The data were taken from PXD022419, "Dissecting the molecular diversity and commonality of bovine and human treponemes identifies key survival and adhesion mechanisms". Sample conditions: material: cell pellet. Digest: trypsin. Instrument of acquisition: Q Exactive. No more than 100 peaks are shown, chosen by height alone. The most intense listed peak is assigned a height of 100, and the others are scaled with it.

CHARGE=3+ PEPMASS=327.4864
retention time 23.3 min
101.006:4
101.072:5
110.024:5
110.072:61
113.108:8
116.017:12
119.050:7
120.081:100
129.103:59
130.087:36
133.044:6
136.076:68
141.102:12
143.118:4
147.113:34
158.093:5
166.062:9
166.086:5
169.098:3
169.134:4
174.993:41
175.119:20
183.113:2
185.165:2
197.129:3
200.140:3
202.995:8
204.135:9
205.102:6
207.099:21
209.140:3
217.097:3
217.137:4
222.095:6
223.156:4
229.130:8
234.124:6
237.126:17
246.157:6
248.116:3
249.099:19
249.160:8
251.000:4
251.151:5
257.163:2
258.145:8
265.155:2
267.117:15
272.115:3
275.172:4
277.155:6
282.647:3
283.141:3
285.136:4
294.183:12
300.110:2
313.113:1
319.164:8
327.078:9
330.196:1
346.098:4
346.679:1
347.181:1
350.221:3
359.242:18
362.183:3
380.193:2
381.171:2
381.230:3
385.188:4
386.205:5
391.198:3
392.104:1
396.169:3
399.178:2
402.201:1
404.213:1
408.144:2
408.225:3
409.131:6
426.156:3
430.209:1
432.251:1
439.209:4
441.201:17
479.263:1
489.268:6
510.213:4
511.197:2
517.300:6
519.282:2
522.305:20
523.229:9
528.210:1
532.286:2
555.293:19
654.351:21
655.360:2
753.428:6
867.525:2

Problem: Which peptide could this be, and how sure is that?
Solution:
- C(cam)QHFNFK (confidence 0.99)

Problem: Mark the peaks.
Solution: 101.072 imm Q, 110.072 imm H, 120.081 imm F, 129.103 y1-18, 130.087 y1-17, 133.044 a1, 147.113 y1, 277.155 y2-17, 294.183 y2, 346.679 y5(2+), 391.198 y3-17, 399.178 HFN internal, 408.144 b3-18, 408.225 y3, 409.131 b3-17, 426.156 b3, 555.293 y4

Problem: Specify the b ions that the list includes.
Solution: b3.

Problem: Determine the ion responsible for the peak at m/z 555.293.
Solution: The annotation at m/z 555.293 is y4, which stands for the last 4 residues (FNFK), charge 1+.

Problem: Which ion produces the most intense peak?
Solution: You are looking at imm F at m/z 120.081, which corresponds to the immonium ion of phenylalanine.

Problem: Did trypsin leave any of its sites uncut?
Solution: Zero missed sites.